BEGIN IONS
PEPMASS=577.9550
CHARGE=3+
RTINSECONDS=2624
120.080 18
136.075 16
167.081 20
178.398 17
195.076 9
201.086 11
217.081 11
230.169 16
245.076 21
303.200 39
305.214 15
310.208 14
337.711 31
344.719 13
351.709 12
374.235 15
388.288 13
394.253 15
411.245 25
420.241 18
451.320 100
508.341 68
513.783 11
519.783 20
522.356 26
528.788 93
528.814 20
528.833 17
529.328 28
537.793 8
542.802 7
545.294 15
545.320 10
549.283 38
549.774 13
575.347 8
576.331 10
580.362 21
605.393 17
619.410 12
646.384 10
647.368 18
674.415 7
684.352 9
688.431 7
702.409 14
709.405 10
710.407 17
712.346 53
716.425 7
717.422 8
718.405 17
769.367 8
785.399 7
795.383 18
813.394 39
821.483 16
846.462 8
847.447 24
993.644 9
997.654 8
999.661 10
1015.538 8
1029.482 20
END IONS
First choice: (tmtpro)-DEYTFS(ph)PGK(tmtpro)
Assignment confidence: high
Other contenders: n/a
Calculated mass: 1730.8414 Da
Mass error: +1.0 ppm
Intensity explained: 46%
Bonds covered: 7 of 8
Taxon: Homo sapiens
Order taken from the database: F5-S6
Peak assignments:
451.32,y1 +K(tmtpro)
508.34,y2 +G
605.39,y3 +P
303.20,y3++
420.24,b1 +(tmtpro)-D
549.28,b2 +E
712.35,b3 +Y
813.39,b4 +T
674.42,y4-H3PO4
337.71,y4-H3PO4++
821.48,y5-H3PO4
411.25,y5-H3PO4++
795.38,b4-H2O
1029.48,b6-H3PO4
684.35,a3
785.40,a4
545.29,prec-H3PO4+++
120.08,Imm-F
136.08,Imm-Y
305.21,cleaved tag

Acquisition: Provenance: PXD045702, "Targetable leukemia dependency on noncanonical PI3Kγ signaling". Sample source (organism): Homo sapiens. The study examines the dependency of acute leukemia cells on noncanonical PI3Kγ signaling, including PAK1 as a substrate, and the effects of the PI3Kγ inhibitor eganelisib. These runs are two injections of one TMTpro-18plex multiplexed phosphopeptide-enriched sample, so the conditions are mixed within each run. Experimental condition: extract: phosphopeptide enrichment (Fe-NTA). Protein cleavage by trypsin. Acquisition: HCD on Orbitrap Fusion Lumos.